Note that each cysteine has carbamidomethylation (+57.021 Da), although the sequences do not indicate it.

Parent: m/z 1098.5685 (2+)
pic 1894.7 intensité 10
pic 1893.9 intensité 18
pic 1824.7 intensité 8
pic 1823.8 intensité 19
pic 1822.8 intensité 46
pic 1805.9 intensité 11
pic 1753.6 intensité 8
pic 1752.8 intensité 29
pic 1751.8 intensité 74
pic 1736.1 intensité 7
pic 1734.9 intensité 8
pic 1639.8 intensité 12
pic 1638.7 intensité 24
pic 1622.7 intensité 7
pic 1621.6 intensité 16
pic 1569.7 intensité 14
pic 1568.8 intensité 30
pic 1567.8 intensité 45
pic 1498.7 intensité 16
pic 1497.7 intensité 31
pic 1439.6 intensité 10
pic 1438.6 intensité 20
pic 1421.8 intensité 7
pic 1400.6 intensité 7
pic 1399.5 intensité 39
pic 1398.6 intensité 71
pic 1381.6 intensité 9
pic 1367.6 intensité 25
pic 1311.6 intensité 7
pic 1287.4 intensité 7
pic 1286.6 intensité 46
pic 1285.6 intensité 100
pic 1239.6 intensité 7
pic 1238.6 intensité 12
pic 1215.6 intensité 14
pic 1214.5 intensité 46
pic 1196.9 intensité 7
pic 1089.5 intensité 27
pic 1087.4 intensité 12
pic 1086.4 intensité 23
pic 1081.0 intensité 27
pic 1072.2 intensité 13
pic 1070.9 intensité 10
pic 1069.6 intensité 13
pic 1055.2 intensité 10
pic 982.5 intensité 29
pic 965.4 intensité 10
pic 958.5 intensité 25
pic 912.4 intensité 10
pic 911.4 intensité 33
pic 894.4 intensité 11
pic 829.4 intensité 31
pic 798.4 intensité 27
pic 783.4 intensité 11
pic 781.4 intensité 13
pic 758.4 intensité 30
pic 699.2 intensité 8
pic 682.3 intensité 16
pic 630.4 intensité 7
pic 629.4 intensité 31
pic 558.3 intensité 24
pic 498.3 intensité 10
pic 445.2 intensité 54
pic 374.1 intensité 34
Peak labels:
374.1	y3 +AQR
445.2	y4 +A
558.3	y5 +L
629.4	y6 +A
758.4	y7 +E
829.4	y8 +A
958.5	y9 +E
1086.4	y10 +Q
1214.5	y11 +Q
1285.6	y12 +A
1398.6	y13 +I
1497.7	y14 +V
1568.8	y15 +A
699.2	b7
798.4	b8 +V
911.4	b9 +I
982.5	b10 +A
1238.6	b12 +QQ
1367.6	b13 +E
1438.6	b14 +A
1567.8	b15 +E
1638.7	b16 +A
1751.8	b17 +L
1822.8	b18 +A
1893.9	b19 +A
1381.6	y13-NH3
498.3	b5-NH3
682.3	b7-NH3
781.4	b8-NH3
894.4	b9-NH3
965.4	b10-NH3
1421.8	b14-NH3
1621.6	b16-NH3
1805.9	b18-NH3
1089.5	p-H2O++
630.4	y6 13C
912.4	b9 13C
1087.4	y10 13C
1215.6	y11 13C
1239.6	b12 13C
1286.6	y12 13C
1399.5	y13 13C
1439.6	b14 13C
1498.7	y14 13C
1569.7	y15 13C
1622.7	b16-NH3 13C
1639.8	b16 13C
1752.8	b17 13C
1823.8	b18 13C
1894.7	b19 13C
Rank 1: QADAELAVIAQQEAEALAAQR (99%)
Modified residues: none | Precursor error: +1.9 ppm | Matched intensity: 90% | Cleavages seen: 14 of 20 | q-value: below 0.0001 | Precursor neutral mass: 2195.122 Da

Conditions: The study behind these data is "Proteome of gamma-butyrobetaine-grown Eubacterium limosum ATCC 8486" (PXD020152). Sampled organism(s): Eubacterium limosum. Cells lysed (RIPA, urea/thiourea), TCA precipitated, reduced, alkylated, trypsin digested; online 2D LC (high-pH C18 in 8 fractions, then low-pH C18) on Orbitrap Fusion, data-dependent MS/MS. Recorded for this sample: strain: ATCC 8486; genome: CP019962.1; material: cells; treatment: gamma-butyrobetaine as growth substrate; dose: 50 mM; medium: defined anaerobic low salt medium. Digested with trypsin. Which instrument? Orbitrap Fusion. MS2 resolution: low (0.5 m/z tolerance).